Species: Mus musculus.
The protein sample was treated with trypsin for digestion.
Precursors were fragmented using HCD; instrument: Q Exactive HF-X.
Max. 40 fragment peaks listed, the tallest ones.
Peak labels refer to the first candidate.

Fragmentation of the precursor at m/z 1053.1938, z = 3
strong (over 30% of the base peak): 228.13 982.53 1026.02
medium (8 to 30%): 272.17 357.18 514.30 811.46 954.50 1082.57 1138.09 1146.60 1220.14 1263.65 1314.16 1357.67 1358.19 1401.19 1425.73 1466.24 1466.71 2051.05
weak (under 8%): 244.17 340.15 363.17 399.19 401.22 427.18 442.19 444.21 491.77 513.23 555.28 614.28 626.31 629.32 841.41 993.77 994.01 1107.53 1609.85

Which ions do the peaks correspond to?
y2 +PR 272.17, y3 +E 401.22, y4 +I 514.30, y5 +D 629.32, y8 +PQK 982.53, y8^2 491.77, y12 1425.73, y14 +LA 1609.85, y18 2051.05, y18^2 1026.02, y19^2 +I 1082.57, y20^2 +Q 1146.60, y21^2 +F 1220.14, y22^2 +S 1263.65, y23^2 +T 1314.16, y25^2 +SS 1401.19, b2 +NL 228.13, b3 +E 357.18, b4 +S 444.21, b10 1107.53, y20-NH3^2 1138.09, b3-NH3 340.15, b4-NH3 427.18, b5-H2O 513.23, b6-H2O 614.28, int. SFQ 363.17, int. PSQE 442.19, int. PSQEL 555.28, int. PSQELA 626.31

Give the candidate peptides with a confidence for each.
NLESSTSFQIPSQELASQIDPQKDIEPR
Est. probability: 99%